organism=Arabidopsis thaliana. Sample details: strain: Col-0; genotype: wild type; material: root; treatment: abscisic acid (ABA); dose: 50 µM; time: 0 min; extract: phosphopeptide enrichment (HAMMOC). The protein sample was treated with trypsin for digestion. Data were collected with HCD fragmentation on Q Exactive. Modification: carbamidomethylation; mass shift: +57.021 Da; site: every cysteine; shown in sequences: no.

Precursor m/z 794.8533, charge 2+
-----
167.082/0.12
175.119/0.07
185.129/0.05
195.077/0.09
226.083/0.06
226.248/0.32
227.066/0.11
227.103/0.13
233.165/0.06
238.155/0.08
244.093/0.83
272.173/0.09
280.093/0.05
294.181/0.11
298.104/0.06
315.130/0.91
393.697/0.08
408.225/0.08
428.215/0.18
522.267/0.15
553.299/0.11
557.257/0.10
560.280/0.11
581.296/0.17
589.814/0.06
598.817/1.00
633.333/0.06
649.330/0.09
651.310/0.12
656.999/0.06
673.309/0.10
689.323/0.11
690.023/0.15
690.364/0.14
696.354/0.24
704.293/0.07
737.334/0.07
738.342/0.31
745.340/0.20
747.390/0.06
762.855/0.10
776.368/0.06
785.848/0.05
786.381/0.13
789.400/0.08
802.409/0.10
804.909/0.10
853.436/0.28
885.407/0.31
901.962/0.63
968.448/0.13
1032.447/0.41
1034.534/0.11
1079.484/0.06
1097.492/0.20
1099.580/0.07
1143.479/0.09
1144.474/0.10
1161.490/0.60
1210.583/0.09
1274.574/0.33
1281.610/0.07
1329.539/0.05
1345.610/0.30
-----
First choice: DQALEM[Oxidation]FSENNFK (almost certain)
Mods: oxidation on M6; Chemical formula: C68H101N17O25S; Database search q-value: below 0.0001; Measured neutral mass: 1587.692 Da
Matched peaks: 185.13 AL internal, 226.08 b2-H2O, 227.07 b2-NH3, 244.09 b2, 294.18 y2, 298.10 b3-NH3, 315.13 b3, 408.23 y3, 428.22 b4, 522.27 y4, 557.26 b5, 651.31 y5, 673.31 y11 2+, 704.29 b6, 737.33 y12 2+, 738.34 y6, 762.86 p-CH4SO 2+, 785.85 p-H2O 2+, 885.41 y7, 968.45 y8-CH4SO, 1032.45 y8, 1097.49 y9-CH4SO, 1143.48 y9-H2O, 1144.47 y9-H2O isotope, 1161.49 y9, 1274.57 y10, 1281.61 y11-CH4SO, 1345.61 y11